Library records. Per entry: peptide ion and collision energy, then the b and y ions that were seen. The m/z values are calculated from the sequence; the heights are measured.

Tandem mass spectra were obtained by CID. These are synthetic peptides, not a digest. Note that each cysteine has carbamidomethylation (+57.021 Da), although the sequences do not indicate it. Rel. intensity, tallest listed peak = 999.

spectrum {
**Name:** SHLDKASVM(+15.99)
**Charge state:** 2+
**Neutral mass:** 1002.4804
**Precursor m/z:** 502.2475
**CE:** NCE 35
#m/z|Abundance|Ion
779.397|999|y(7)
225.098|739|b(2)
666.313|430|y(6)
338.182|300|b(3)
838.442|300|b(8)
458.731|250|y(8)++
166.053|200|y(1)
419.725|100|b(8)++
453.209|90|b(4)
739.373|80|b(7)
265.122|60|y(2)
551.286|60|y(5)
652.341|50|b(6)
581.304|40|b(5)
423.191|30|y(4)
352.154|20|y(3)
}

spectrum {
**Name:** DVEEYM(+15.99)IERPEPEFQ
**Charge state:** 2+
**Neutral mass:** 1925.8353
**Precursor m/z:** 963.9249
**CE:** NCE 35
#m/z|Abundance|Ion
1181.514|999|b(9)
746.336|799|y(6)
890.890|569|b(14)++
1407.610|549|b(11)
520.240|420|y(4)
902.437|390|y(7)
1025.413|210|b(8)
1031.479|180|y(8)
896.371|150|b(7)
1144.563|110|y(9)
817.356|100|b(13)++
906.411|90|y(14)++
1633.705|90|b(13)
783.287|80|b(6)
856.877|80|y(13)++
1291.599|70|y(10)
1780.773|60|b(14)
294.145|40|y(2)
752.835|40|b(12)++
1454.662|40|y(11)
636.251|30|b(5)
727.835|30|y(11)++
792.356|30|y(12)++
473.188|20|b(4)
649.283|10|y(5)
704.308|10|b(11)++
1278.567|10|b(10)
}

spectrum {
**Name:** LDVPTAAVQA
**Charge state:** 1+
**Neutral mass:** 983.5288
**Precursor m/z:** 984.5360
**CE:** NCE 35
#m/z|Abundance|Ion
767.430|999|b(8)
895.488|669|b(9)
657.357|460|y(7)
668.361|360|b(7)
756.425|130|y(8)
597.324|110|b(6)
526.287|30|b(5)
459.256|20|y(5)
425.239|10|b(4)
560.304|10|y(6)
}

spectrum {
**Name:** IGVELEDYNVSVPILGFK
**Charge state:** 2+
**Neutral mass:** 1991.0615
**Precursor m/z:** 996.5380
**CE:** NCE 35
#m/z|Abundance|Ion
674.424|999|y(6)
860.524|559|y(8)
861.951|290|y(15)++
1132.552|220|b(10)
1073.635|200|y(10)
959.592|160|y(9)
1351.726|160|y(12)
773.492|140|y(7)
1236.699|130|y(11)
1318.652|130|b(12)
1480.768|120|y(13)
464.287|80|y(4)
351.203|70|y(3)
756.377|70|b(7)
919.441|70|b(8)
1593.852|50|y(14)
399.224|40|b(4)
641.350|40|b(6)
676.366|40|y(12)++
1033.484|40|b(9)
1219.584|40|b(11)
512.308|30|b(5)
939.996|30|y(17)++
1641.873|20|b(15)
577.371|10|y(5)
911.485|10|y(16)++
1528.789|10|b(14)
}

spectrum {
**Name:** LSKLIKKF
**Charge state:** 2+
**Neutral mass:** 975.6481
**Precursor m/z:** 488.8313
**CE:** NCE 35
#m/z|Abundance|Ion
406.292|999|b(7)++
388.773|544|y(6)++
432.289|411|y(7)++
648.444|278|y(5)
555.386|222|b(5)
294.181|211|y(2)
166.086|189|y(1)
442.302|178|b(4)
683.481|166|b(6)
422.276|144|y(3)
535.360|111|y(4)
776.539|111|y(6)
811.576|111|b(7)
329.218|89|b(3)
342.244|44|b(6)++
324.726|33|y(5)++
201.123|22|b(2)
863.571|22|y(7)
}

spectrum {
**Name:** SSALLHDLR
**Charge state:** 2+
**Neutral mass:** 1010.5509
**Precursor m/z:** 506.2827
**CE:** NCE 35
#m/z|Abundance|Ion
288.203|999|y(2)
724.362|929|b(7)
540.289|549|y(4)
653.373|440|y(5)
419.251|260|y(7)++
246.108|120|b(3)
359.193|120|b(4)
403.230|120|y(3)
383.732|110|y(6)++
609.336|90|b(6)
766.457|90|y(6)
472.277|80|b(5)
837.446|80|b(8)
462.767|60|y(8)++
175.071|50|b(2)
270.648|40|y(4)++
327.190|40|y(5)++
}

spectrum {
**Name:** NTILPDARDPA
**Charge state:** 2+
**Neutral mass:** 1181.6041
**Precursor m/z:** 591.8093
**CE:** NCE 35
#m/z|Abundance|Ion
741.353|999|y(7)
442.266|160|b(4)
329.182|140|b(3)
547.285|130|b(10)++
529.273|70|y(5)
996.511|70|b(9)
854.437|60|y(8)
371.180|50|y(7)++
187.108|20|y(2)
458.236|20|y(4)
539.319|20|b(5)
881.484|20|b(8)
484.264|10|y(9)++
498.759|10|b(9)++
644.300|10|y(6)
654.346|10|b(6)
725.383|10|b(7)
}

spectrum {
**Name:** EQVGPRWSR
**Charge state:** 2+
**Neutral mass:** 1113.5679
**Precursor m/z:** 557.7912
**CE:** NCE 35
#m/z|Abundance|Ion
493.270|999|y(8)++
940.464|367|b(8)
175.119|296|y(1)
448.230|224|y(3)
357.177|184|b(3)
429.241|153|y(7)++
379.706|122|y(6)++
667.352|122|b(6)
258.108|112|b(2)
262.151|92|y(2)
758.406|51|y(6)
857.474|51|y(7)
351.196|41|y(5)++
511.251|41|b(5)
701.384|41|y(5)
853.432|41|b(7)
334.180|20|b(6)++
414.198|20|b(4)
427.219|20|b(7)++
985.533|20|y(8)
}

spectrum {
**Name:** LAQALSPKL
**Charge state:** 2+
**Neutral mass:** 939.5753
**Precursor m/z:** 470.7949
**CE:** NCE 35
#m/z|Abundance|Ion
444.282|999|y(4)
628.403|629|y(6)
378.734|589|y(7)++
756.461|569|y(7)
497.308|529|b(5)
357.250|490|y(3)
557.366|440|y(5)
313.187|410|b(3)
384.224|330|b(4)
405.248|330|b(8)++
185.128|220|b(2)
584.340|200|b(6)
809.488|140|b(8)
827.499|110|y(8)
260.197|80|y(2)
414.253|80|y(8)++
314.705|60|y(6)++
681.393|30|b(7)
}

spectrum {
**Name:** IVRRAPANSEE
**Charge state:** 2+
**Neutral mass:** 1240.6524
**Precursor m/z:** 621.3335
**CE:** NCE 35
#m/z|Abundance|Ion
547.807|999|b(10)++
483.286|377|b(9)++
646.268|377|y(6)
439.770|266|b(8)++
525.362|266|b(4)
873.406|244|y(8)
717.305|200|y(7)
369.261|178|b(3)
564.791|133|y(10)++
596.399|133|b(5)
515.257|111|y(9)++
382.748|67|b(7)++
213.160|22|b(2)
364.135|22|y(3)
478.178|22|y(4)
764.489|22|b(7)
}